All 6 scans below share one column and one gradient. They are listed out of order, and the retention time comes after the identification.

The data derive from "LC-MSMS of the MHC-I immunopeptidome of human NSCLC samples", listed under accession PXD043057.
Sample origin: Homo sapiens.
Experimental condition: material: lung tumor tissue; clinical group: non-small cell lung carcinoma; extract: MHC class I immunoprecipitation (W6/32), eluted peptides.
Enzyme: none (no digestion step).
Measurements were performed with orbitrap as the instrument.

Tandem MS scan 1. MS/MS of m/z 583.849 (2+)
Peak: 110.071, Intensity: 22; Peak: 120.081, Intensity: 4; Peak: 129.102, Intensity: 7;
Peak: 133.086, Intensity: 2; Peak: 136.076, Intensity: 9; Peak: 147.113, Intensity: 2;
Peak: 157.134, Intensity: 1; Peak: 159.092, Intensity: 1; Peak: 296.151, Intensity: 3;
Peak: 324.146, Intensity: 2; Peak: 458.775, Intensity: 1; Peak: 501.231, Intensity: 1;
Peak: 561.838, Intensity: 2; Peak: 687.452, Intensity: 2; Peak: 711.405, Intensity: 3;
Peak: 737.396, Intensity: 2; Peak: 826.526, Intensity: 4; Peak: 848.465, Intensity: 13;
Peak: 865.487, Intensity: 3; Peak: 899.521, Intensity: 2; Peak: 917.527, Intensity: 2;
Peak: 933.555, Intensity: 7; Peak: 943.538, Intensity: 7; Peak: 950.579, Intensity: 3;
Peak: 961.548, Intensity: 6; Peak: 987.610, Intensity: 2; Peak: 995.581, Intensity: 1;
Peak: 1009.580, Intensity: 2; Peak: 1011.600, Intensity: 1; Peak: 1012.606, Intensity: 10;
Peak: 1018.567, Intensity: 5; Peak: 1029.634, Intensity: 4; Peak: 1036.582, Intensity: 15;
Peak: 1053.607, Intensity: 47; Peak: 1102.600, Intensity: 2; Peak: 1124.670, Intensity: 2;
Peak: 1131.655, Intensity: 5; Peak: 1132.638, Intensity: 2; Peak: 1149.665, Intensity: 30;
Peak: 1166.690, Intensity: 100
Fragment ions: 687.452 -> y(6), 1029.634 -> y(8) +WR, 324.146 -> b(2) +HW, 737.396 -> b(5) +RRT, 865.487 -> b(6) +K, 826.526 -> y(7)-NH3, 1012.606 -> y(8)-NH3, 848.465 -> b(6)-NH3, 961.548 -> b(7)-NH3, 1018.567 -> b(8)-NH3, 296.151 -> a(2), 1166.690 -> parent, 110.071 -> imm H, 159.092 -> imm W
First choice: HWRRTKLGL
Confidence: 0.99
Eluted at 32.4 min

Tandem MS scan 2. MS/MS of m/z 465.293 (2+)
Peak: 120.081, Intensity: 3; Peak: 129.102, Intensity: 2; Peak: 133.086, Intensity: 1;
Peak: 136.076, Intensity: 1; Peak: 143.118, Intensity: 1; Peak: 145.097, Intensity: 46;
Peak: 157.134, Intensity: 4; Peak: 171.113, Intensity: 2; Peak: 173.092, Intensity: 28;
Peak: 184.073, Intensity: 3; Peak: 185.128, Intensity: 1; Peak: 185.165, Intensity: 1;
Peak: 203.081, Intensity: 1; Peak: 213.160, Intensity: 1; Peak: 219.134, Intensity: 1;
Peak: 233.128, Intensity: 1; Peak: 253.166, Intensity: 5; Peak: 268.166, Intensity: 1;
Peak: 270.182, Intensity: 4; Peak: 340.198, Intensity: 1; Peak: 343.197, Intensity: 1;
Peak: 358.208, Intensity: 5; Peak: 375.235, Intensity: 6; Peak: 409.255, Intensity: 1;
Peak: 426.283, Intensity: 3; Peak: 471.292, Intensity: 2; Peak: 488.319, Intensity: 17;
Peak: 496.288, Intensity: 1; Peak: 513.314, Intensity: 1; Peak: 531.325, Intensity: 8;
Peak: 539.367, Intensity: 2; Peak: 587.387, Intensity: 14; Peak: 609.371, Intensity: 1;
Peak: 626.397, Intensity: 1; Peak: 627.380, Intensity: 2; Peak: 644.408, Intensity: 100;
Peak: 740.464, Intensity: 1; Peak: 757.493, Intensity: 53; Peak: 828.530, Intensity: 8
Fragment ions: 219.134 -> y(2) +SL, 375.235 -> y(3) +R, 488.319 -> y(4) +I, 587.387 -> y(5) +V, 644.408 -> y(6) +G, 757.493 -> y(7) +L, 828.530 -> y(8) +A, 173.092 -> b(2) +TA, 343.197 -> b(4) +LG, 358.208 -> y(3)-NH3, 471.292 -> y(4)-NH3, 626.397 -> y(6)-H2O, 627.380 -> y(6)-NH3, 740.464 -> y(7)-NH3, 268.166 -> b(3)-H2O, 145.097 -> a(2), 143.118 -> internal-LG-CO, 157.134 -> internal-AL-CO, 171.113 -> internal-LG, 185.128 -> internal-AL, 185.165 -> internal-VI-CO, 213.160 -> internal-VI, 270.182 -> internal-LGV, 426.283 -> internal-GVIR
First choice: TALGVIRSL
Confidence: 0.99
Eluted at 59.6 min

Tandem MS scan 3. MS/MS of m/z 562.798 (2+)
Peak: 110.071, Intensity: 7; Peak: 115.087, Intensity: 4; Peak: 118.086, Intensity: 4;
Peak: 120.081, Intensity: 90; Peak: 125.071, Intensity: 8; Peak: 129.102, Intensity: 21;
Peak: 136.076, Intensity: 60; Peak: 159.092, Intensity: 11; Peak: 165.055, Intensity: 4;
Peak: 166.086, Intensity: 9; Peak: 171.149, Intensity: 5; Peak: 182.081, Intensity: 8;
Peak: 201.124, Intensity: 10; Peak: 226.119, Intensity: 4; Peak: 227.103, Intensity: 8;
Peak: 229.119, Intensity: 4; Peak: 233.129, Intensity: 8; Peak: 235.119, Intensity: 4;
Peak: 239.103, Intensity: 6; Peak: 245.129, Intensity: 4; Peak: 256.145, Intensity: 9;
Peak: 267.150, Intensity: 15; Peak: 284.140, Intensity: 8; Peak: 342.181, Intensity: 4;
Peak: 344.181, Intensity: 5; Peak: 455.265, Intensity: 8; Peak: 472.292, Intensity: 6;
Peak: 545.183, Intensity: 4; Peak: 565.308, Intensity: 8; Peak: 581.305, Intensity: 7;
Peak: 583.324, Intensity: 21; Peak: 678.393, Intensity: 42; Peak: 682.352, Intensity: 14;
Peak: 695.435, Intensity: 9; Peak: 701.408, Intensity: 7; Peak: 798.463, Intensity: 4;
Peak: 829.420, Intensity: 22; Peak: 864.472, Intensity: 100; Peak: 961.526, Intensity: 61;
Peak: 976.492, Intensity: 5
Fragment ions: 182.081 -> y(1) +Y, 239.103 -> y(2) +G, 565.308 -> y(5) +RGL, 678.393 -> y(6) +L, 864.472 -> y(7) +W, 961.526 -> y(8) +P, 233.129 -> a(2), 256.145 -> internal-PW-CO, 284.140 -> internal-PW, 136.076 -> imm Y, 159.092 -> imm W
First choice: YPWLRGLGY
Confidence: 0.99
Eluted at 69.0 min

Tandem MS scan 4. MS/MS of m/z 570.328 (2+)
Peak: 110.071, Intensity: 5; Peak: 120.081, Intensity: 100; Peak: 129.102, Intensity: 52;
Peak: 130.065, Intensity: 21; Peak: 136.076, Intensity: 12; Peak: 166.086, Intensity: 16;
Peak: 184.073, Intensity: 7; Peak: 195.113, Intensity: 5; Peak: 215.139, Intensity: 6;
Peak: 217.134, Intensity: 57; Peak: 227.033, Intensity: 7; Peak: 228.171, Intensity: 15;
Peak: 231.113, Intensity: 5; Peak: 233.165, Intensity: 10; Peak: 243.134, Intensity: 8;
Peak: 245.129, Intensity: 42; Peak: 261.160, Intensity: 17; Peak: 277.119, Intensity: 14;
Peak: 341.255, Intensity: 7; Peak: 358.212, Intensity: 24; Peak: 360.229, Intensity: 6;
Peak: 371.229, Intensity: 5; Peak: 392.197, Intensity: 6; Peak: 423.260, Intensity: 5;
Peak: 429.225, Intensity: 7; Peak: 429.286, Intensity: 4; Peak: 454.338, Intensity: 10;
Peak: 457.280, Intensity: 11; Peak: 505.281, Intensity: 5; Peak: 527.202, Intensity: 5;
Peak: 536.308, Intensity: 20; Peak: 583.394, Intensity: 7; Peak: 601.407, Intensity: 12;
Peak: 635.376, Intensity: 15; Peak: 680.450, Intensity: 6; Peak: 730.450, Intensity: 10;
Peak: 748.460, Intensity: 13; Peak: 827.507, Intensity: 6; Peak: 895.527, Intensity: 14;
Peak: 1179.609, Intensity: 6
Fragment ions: 166.086 -> y(1) +F, 536.308 -> y(4) +KLE, 635.376 -> y(5) +V, 748.460 -> y(6) +L, 895.527 -> y(7) +F, 245.129 -> b(2) +FP, 392.197 -> b(3) +F, 505.281 -> b(4) +L, 277.119 -> y(2)-H2O, 730.450 -> y(6)-H2O, 358.212 -> b(6)-NH3 2+, 217.134 -> a(2), 215.139 -> internal-LE-CO, 228.171 -> internal-VK, 233.165 -> internal-FL-CO, 243.134 -> internal-LE, 261.160 -> internal-FL, 341.255 -> internal-LVK, 360.229 -> internal-FLV, 371.229 -> internal-KLE, 454.338 -> internal-LVKL, 457.280 -> internal-PFLV, 120.081 -> imm F
First choice: FPFLVKLEF
Confidence: 0.99
Eluted at 91.5 min

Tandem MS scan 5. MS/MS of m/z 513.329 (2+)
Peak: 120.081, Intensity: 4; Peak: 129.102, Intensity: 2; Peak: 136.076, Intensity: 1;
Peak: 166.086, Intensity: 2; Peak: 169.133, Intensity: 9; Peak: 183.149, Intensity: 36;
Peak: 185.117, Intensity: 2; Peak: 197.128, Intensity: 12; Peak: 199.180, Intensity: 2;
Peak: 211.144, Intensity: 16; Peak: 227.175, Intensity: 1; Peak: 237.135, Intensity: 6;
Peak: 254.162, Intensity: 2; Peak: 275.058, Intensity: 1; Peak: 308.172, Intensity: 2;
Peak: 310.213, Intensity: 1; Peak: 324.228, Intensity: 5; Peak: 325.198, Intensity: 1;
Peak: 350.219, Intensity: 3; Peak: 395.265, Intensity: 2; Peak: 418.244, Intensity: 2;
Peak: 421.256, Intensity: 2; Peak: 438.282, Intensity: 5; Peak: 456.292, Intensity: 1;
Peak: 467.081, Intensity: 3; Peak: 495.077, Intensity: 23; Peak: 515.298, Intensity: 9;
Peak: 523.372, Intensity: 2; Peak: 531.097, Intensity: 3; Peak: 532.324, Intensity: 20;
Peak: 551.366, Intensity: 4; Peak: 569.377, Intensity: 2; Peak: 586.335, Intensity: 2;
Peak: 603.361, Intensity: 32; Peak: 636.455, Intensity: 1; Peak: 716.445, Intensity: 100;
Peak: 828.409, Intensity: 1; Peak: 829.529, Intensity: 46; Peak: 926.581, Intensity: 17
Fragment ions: 166.086 -> y(1) +F, 532.324 -> y(4) +PRI, 603.361 -> y(5) +A, 716.445 -> y(6) +L, 829.529 -> y(7) +I, 926.581 -> y(8) +P, 197.128 -> b(2) +VP, 310.213 -> b(3) +I, 418.244 -> y(3)-NH3, 515.298 -> y(4)-NH3, 586.335 -> y(5)-NH3, 169.133 -> a(2), 183.149 -> internal-PI-CO, 199.180 -> internal-IL-CO, 211.144 -> internal-PI, 227.175 -> internal-IL, 254.162 -> internal-PR, 324.228 -> internal-PIL, 325.198 -> internal-APR, 395.265 -> internal-PILA, 438.282 -> internal-LAPR, 120.081 -> imm F
First choice: VPILAPRIF
Confidence: 0.99
Eluted at 70.0 min

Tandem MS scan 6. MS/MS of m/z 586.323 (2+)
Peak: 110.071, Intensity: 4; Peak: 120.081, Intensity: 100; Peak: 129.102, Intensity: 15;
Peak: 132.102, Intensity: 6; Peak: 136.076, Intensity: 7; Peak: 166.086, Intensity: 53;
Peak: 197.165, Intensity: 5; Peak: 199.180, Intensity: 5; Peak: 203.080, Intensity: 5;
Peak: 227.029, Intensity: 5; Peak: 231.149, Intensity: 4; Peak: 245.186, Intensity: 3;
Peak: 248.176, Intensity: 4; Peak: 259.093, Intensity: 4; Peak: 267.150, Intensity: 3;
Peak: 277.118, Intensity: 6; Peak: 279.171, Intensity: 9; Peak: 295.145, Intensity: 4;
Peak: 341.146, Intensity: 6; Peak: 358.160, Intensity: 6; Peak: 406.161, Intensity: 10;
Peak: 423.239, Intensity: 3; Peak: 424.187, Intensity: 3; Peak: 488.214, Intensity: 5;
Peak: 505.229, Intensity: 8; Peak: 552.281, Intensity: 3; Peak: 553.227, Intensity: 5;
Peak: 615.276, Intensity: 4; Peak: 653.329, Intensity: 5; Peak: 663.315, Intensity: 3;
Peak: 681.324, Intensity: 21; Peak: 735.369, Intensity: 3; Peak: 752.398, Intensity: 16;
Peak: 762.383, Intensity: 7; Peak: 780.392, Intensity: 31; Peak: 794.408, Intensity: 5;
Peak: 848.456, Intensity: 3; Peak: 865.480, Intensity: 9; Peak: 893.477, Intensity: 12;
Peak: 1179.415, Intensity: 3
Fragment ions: 166.086 -> y(1) +F, 279.171 -> y(2) +L, 423.239 -> b(3) +KFF, 552.281 -> b(4) +E, 681.324 -> b(5) +E, 780.392 -> b(6) +V, 893.477 -> b(7) +L, 663.315 -> b(5)-H2O, 762.383 -> b(6)-H2O, 248.176 -> a(2), 653.329 -> a(5), 752.398 -> a(6), 865.480 -> a(7), 259.093 -> internal-EE, 267.150 -> internal-FF-CO, 277.118 -> internal-FE, 295.145 -> internal-FF, 358.160 -> internal-EEV, 406.161 -> internal-FEE, 424.187 -> internal-FFE, 505.229 -> internal-FEEV, 553.227 -> internal-FFEE, 120.081 -> imm F
First choice: KFFEEVLLF
Confidence: 0.99
Eluted at 86.7 min